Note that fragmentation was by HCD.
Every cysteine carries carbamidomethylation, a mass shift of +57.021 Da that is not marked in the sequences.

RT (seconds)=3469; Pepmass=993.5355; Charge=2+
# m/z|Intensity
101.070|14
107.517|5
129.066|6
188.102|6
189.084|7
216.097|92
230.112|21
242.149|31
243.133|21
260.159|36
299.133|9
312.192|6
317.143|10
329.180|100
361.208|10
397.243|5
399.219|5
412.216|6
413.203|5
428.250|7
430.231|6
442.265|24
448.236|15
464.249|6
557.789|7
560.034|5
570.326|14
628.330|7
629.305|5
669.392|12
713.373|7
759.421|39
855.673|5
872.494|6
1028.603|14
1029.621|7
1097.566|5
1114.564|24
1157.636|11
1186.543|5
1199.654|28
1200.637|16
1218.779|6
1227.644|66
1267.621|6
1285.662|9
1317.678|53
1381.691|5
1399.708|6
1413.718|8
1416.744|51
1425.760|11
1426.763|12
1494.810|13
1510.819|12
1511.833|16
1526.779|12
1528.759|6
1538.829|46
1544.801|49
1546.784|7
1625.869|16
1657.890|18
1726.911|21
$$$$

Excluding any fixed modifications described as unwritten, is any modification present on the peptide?
No, nothing to report.

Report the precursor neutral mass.
M = (m/z − 1.00728) × 2 = 1985.056 Da.

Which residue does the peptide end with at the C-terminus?
Leucine or isoleucine (L/I)

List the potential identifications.
TNLLQVCERIPTISTQL - high

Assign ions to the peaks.
101.070: imm(Q); 188.102: a2; 189.084: int. ST; 216.097: b2; 230.112: int. TQ; 242.149: y2-H2O; 243.133: y2-NH3; 260.159: y2; 299.133: int. STQ-H2O; 312.192: int. IPT; 317.143: int. STQ; 329.180: b3; 361.208: y3; 399.219: int. PTIS; 430.231: y4-H2O; 442.265: b4; 448.236: y4; 557.789: b9²⁺; 570.326: b5; 628.330: int. PTISTQ; 669.392: b6; 713.373: b12²⁺; 759.421: y7; 1028.603: y9; 1114.564: b9; 1157.636: y10; 1199.654: a10; 1227.644: b10; 1317.678: y11; 1399.708: y12-NH3; 1416.744: y12; 1425.760: b12; 1426.763: b12+i; 1526.779: y13-H2O; 1538.829: b13; 1544.801: y13; 1625.869: b14; 1657.890: y14; 1726.911: b15